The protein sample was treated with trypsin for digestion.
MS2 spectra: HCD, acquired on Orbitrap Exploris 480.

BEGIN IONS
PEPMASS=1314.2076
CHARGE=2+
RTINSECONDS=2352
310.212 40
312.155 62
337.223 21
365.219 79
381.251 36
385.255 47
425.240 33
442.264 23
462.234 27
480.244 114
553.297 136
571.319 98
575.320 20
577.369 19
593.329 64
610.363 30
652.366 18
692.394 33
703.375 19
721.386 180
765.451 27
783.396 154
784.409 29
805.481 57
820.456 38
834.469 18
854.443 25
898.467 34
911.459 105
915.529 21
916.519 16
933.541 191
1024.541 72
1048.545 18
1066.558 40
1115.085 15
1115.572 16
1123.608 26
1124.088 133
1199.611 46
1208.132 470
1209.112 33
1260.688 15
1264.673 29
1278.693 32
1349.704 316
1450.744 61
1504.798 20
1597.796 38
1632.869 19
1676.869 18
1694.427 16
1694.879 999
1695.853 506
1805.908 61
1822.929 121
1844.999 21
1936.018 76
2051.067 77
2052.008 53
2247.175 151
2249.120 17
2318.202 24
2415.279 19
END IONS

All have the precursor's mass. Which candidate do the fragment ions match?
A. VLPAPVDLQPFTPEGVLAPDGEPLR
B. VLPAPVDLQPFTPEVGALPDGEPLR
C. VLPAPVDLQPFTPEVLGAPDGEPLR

C (VLPAPVDLQPFTPEVLGAPDGEPLR). Match counts for b and y ions: 27 for A, 27 for B and 29 for C.

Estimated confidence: 99%
Fragment matches: b3+ at 310.212; internal-PVD at 312.155; internal-PAPV at 365.219; b4+ at 381.251; y3+ at 385.255; internal-PVDL at 425.240; internal-PAPVD at 480.244; internal-PVDLQ at 553.297; y5+ at 571.319; b6+ at 577.369; internal-PAPVDL at 593.329; b7+ at 692.394; y7+ at 783.396; b8+ at 805.481; y8+ at 854.443; y9+ at 911.459; b9-H2O+ at 915.529; b9-NH3+ at 916.519; b9+ at 933.541; y10+ at 1024.541; y20-H2O++ at 1066.558; y21-H2O++ at 1115.085; y21-NH3++ at 1115.572; y11+ at 1123.608; y21++ at 1124.088; y23-NH3++ at 1199.611; y23++ at 1208.132; b12-H2O+ at 1260.688; y24++ at 1264.673; b12+ at 1278.693; y13+ at 1349.704; y14+ at 1450.744; b14+ at 1504.798; y15+ at 1597.796; y16-H2O+ at 1676.869; y16+ at 1694.879; y17-NH3+ at 1805.908; y17+ at 1822.929; b18+ at 1844.999; y18+ at 1936.018; y19+ at 2051.067; y21+ at 2247.175; y22+ at 2318.202; y23+ at 2415.279